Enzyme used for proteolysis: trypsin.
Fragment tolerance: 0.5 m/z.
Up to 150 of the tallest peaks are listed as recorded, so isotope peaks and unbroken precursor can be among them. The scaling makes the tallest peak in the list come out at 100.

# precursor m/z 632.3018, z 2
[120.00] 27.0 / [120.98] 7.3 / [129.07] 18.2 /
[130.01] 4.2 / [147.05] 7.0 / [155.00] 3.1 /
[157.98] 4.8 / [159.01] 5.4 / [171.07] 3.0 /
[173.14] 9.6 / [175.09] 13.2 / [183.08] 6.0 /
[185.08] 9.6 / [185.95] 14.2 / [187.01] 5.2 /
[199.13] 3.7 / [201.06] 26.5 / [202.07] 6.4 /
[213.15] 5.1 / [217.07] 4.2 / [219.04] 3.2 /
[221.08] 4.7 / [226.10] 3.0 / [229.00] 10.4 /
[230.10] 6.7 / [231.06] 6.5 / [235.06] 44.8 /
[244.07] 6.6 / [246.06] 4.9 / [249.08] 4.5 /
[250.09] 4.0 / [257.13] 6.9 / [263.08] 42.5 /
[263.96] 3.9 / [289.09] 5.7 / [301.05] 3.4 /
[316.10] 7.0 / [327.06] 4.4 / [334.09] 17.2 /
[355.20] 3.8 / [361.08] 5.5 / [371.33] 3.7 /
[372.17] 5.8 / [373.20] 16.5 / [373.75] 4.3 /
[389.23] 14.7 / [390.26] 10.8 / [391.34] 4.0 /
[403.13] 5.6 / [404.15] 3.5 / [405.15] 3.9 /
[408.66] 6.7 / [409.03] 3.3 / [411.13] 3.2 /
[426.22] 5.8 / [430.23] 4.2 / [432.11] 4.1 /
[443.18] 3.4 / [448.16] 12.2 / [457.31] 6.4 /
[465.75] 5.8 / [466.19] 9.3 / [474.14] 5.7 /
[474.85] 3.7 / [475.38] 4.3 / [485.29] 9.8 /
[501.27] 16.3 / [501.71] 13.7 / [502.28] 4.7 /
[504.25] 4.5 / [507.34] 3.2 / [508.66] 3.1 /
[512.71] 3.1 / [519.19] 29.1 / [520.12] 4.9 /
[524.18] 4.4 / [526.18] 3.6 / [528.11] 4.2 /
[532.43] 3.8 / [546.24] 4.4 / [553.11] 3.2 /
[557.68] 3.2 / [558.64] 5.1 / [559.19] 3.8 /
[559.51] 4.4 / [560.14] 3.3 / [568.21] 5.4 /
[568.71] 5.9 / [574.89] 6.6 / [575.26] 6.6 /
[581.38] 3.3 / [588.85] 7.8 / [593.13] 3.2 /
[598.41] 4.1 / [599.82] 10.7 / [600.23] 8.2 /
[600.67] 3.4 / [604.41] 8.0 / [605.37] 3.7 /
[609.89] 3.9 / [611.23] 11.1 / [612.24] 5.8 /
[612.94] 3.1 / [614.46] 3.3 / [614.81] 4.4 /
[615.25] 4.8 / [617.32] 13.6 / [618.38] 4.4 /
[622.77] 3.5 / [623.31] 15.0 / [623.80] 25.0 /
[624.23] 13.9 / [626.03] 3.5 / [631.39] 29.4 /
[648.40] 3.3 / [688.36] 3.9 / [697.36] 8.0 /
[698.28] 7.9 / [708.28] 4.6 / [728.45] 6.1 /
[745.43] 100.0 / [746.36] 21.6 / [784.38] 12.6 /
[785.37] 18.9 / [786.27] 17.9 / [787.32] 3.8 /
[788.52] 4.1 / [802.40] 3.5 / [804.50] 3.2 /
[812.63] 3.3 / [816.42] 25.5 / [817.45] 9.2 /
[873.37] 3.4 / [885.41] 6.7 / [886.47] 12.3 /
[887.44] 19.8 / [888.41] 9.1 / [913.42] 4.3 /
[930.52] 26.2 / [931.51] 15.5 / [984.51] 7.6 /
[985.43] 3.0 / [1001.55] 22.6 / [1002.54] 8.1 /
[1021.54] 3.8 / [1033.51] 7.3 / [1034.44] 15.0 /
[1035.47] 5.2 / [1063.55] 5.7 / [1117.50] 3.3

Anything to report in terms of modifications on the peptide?
No, there is none to report.

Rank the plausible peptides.
  DFANAPEESRK: confident, 99%

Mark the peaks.
imm F (120.00); y1-H2O (129.07); y1 (147.05); a2 (235.06); b2 (263.08); b3-H2O (316.10); b3 (334.09); y3-NH3 or y6++ (373.20); y3 (390.26); y3 isotope (391.34); b4-H2O (430.23); b4 (448.16); b5 or y4 (519.19); precursor-H2O++ (623.31); y5 (648.40); y6 (745.43); y6 isotope (746.36); y7 (816.42); y7 isotope (817.45); y8-NH3 (913.42); y8 (930.52); y8 isotope (931.51); y9-NH3 (984.51); y9-NH3 isotope (985.43); y9 (1001.55); y9 isotope (1002.54); b10 (1117.50)

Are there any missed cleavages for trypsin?
1 missed, following R10.

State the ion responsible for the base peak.
m/z 745.43: y6, the last 6 residues (PEESRK), charge 1+.

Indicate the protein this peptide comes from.
Serpin B3 (SERPINB3, P29508), residues 135 to 145 (not unique: other genes encoding it, 1).

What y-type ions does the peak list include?
y1, y3, y5, y6, y7, y8 and y9.